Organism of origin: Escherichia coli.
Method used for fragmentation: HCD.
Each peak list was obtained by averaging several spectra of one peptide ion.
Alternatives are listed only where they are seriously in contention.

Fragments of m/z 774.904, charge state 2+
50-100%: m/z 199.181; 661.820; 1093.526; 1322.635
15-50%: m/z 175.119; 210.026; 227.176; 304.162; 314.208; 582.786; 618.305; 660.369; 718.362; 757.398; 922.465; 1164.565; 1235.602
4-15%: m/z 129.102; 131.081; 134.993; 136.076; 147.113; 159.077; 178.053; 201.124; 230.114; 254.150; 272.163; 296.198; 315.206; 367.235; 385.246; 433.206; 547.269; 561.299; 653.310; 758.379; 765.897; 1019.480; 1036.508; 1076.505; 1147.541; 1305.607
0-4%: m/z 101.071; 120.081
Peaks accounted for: {"120.081": "imm(F)", "131.081": "internal-SA-28", "159.077": "internal-SA", "175.119": "y1", "199.181": "a2", "201.124": "internal-IS", "227.176": "b2", "230.114": "internal-SAA", "254.150": "internal-ISA-18", "272.163": "internal-ISA", "296.198": "b3-18", "304.162": "y2", "314.208": "b3", "315.206": "b3 13C", "367.235": "b4-18", "385.246": "b4", "433.206": "y3", "547.269": "y9^2+", "561.299": "y4", "582.786": "y10^2+", "618.305": "y11^2+", "653.310": "y12-17^2+", "660.369": "y5", "661.820": "y12^2+", "718.362": "y13^2+", "765.897": "precursor-18^2+", "922.465": "y7", "1019.480": "y8-17", "1036.508": "y8", "1076.505": "y9-17", "1093.526": "y9", "1147.541": "y10-17", "1164.565": "y10", "1235.602": "y11", "1305.607": "y12-17", "1322.635": "y12"}
Putative IDs:
1) IISAAGNFDVKEER - 0.99
Elemental formula: C67H109N19O23
Calculated mass: 1547.7944 Da
Share of listed intensity explained: 91%
Residues whose order the peaks leave open: F8-D9